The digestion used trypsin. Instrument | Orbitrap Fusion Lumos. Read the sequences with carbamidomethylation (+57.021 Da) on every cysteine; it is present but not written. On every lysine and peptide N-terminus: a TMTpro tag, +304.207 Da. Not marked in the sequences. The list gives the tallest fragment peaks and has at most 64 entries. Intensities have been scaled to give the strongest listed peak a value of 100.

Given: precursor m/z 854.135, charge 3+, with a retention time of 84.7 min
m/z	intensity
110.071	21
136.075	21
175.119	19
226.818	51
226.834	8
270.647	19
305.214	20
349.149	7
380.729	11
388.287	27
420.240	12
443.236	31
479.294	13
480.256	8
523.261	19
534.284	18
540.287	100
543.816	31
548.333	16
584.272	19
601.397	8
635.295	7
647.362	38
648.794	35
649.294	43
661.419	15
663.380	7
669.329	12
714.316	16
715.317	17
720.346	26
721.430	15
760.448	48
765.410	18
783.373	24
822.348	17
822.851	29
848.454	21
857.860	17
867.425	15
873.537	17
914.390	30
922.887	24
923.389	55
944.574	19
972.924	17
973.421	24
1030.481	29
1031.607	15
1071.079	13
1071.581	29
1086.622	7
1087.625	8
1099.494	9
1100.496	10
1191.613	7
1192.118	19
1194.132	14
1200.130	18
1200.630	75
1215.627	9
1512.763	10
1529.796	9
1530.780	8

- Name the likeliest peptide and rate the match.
  1) DNLLLASPGSSDEALSEILRR - secure

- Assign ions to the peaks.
  175.119 -> y1; 479.294 -> y8^2+; 1086.622 -> y9; 543.816 -> y9^2+; 1529.796 -> y14; 1071.079 -> y20^2+; 420.240 -> b1; 534.284 -> b2; 647.362 -> b3; 760.448 -> b4; 873.537 -> b5; 944.574 -> b6; 1031.607 -> b7; 1512.763 -> y14-NH3; 848.454 -> precursor-NH3^3+; 305.214 -> cleaved tag; 1071.581 -> y20^2+ isotope; 1087.625 -> y9 isotope

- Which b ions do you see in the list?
  b1, b2, b3, b4, b5, b6 and b7.

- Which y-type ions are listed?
  y1, y8, y9, y14 and y20.

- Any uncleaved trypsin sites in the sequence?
  Cleavage was missed after R20, for a total of 1.